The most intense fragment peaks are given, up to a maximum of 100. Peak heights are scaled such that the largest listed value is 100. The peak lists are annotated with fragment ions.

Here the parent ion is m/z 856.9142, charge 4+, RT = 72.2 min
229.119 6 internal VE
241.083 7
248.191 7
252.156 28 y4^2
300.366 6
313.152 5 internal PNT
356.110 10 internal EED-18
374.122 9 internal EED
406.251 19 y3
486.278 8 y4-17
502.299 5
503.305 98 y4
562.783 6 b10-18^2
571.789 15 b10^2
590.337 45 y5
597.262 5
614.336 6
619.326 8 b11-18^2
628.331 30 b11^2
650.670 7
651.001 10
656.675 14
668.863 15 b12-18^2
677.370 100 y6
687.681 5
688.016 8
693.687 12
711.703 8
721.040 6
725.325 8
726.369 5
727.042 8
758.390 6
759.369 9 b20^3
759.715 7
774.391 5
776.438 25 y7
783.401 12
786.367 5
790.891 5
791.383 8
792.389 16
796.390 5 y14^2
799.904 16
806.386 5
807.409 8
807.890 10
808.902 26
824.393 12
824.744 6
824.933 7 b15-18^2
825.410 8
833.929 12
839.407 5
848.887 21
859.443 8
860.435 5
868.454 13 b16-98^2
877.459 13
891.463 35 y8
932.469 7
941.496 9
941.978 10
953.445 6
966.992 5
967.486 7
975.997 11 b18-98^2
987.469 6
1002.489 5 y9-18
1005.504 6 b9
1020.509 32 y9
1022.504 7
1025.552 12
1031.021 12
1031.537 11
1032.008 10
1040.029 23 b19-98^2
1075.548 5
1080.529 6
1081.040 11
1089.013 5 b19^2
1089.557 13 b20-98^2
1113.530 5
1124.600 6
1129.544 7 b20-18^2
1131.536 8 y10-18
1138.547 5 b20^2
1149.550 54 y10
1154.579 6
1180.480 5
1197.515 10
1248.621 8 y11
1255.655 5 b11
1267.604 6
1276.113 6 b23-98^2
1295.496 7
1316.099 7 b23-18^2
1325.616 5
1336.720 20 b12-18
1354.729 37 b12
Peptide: EPGR(+6.02)PTPTYHLVPNTS(+79.97)QSQVEEDVSSPPQR(+6.02) - low; or EPGR(+6.02)PTPTYHLVPNT(+79.97)SQSQVEEDVSSPPQR(+6.02) - low; or EPGR(+6.02)PTPTYHLVPNTSQS(+79.97)QVEEDVSSPPQR(+6.02) - very low; or EPGR(+6.02)PT(+79.97)PTYHLVPNTSQSQVEEDVSSPPQR(+6.02) - very low
From protein: Y+L amino acid transporter 2 (SLC7A6, Q92536)
Residues: 5-34
Protein's organism: Homo sapiens
Observed mass: 3423.628 Da

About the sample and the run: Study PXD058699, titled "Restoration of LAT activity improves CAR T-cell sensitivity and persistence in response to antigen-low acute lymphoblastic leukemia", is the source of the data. The sample comes from Homo sapiens. Recorded for this sample: strain: Jurkat (CD22BBz CAR clone) co-incubated with NALM6; material: cells; time: 15 min co-incubation; extract: phosphopeptides (TiO2 and Fe-NTA enrichment); fraction: high pH fraction 11. The digest was prepared with trypsin. Fragmentation was carried out by HCD, with Q Exactive HF-X as the instrument.